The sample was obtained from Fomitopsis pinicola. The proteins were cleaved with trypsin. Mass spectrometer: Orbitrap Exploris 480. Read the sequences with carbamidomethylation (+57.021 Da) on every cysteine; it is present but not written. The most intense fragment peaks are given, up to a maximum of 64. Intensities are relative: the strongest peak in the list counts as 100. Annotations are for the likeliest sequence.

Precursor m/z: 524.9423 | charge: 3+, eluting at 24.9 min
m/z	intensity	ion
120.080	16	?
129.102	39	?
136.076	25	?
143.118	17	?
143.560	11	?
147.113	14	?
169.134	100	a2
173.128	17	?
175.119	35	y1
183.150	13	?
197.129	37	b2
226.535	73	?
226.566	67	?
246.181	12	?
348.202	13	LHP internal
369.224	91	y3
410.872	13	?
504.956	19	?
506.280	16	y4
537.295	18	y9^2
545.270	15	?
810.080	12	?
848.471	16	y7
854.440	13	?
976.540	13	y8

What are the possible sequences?
PVTDSPQQTLHPPR
Posterior probability: 0.99

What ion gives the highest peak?
What appears at m/z 169.134 is a2, namely the first 2 residues (PV), charge 1+, minus CO.

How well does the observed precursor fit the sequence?
The m/z should be 524.9425 in theory, so the error is -0.3 ppm.